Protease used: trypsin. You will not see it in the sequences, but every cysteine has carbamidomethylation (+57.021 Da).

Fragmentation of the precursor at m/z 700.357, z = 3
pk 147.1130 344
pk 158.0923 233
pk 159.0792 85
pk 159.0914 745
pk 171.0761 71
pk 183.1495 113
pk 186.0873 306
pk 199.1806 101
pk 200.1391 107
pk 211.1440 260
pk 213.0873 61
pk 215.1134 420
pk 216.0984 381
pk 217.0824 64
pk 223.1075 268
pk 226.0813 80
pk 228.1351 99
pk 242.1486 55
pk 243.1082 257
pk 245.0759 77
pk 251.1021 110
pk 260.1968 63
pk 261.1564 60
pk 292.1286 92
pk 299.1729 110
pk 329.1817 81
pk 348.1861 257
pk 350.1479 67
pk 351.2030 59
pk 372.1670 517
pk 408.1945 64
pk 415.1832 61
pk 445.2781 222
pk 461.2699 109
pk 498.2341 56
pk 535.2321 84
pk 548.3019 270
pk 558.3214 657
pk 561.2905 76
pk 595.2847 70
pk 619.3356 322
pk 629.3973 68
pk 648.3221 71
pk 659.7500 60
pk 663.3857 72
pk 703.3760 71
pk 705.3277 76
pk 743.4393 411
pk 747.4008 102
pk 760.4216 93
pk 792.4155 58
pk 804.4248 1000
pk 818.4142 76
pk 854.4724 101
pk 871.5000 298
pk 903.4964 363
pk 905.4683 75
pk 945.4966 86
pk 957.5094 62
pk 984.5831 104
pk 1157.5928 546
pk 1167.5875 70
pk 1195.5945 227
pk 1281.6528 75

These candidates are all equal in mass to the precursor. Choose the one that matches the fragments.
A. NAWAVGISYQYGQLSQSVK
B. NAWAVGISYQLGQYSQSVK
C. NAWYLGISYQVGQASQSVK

The answer is C.

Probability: 99%
Fragment assignments: y1 (147.1130), y4 (461.2699), y5 (548.3019), y6 (619.3356), y7 (747.4008), y8 (804.4248), y9 (903.4964), y12 (1281.6528), y17++ (957.5094), b2 (186.0873), b3 (372.1670), b4 (535.2321), b5 (648.3221), b6 (705.3277), b7 (818.4142), b8 (905.4683), a2 (158.0923), AS internal (159.0792), QV-CO internal (200.1391), SQ internal (216.0984), SY-CO internal (223.1075), QV internal (228.1351), SY internal (251.1021), YQ internal (292.1286), WY internal (350.1479), Imm-W (159.0914)